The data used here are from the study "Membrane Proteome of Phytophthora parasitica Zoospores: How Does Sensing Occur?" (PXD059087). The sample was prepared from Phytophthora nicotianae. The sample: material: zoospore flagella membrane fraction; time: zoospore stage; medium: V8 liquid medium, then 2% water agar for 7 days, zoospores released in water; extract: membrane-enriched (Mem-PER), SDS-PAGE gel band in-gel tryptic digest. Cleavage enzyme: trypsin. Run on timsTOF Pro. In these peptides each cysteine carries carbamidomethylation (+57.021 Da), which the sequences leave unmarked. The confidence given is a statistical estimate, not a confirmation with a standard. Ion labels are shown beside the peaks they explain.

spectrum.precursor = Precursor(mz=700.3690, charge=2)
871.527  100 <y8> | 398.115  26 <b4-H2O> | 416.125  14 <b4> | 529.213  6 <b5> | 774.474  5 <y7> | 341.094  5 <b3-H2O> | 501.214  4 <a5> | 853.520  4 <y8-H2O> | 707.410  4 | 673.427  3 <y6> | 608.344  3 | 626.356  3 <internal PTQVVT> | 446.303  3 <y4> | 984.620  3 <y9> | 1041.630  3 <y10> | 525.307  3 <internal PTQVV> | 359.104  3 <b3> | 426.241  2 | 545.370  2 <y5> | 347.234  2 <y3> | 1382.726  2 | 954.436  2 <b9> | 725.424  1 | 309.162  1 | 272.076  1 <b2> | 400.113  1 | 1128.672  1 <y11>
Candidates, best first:
1. CQ[-17.0265]SGLPTQVVTVK | 90%
Modified residues: ammonia loss on Q2; Error: +4.1 ppm; Intensity explained: 93%; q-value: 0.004; Neutral mass: 1398.723 Da; Order not fixed by the main ion series: C1-Q2, T11-K13